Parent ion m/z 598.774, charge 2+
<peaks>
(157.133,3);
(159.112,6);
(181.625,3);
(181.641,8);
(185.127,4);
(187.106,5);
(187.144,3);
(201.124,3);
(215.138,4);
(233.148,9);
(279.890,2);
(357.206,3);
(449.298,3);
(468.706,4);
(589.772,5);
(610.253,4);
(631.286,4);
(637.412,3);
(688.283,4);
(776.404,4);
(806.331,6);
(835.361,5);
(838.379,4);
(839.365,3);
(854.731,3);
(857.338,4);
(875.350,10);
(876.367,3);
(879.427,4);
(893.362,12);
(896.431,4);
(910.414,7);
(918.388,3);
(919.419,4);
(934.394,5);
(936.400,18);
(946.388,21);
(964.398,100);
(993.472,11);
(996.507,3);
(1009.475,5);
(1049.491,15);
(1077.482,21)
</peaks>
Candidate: EFEREDSAIT
Posterior probability: 0.80
Other candidates: none found
Neutral mass: 1195.533 Da
Labelled peaks:
157.13  int(AI-CO)
185.13  int(AI)
215.14  y2-H2O
233.15  y2
589.77  prec-H2O(2+)
806.33  b6
875.35  b7-H2O
893.36  b7
936.40  a8
946.39  b8-H2O
964.40  b8
1049.49  y9-H2O
1077.48  b9

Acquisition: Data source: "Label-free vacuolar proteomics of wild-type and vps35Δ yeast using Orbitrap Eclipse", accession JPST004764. In terms of species, the sample is from Saccharomyces cerevisiae. Sample details: strain: BY4741; material: isolated vacuoles; genotype: wild type; time: stationary phase. The digestion used trypsin. Precursors were fragmented using HCD; instrument: Orbitrap Eclipse.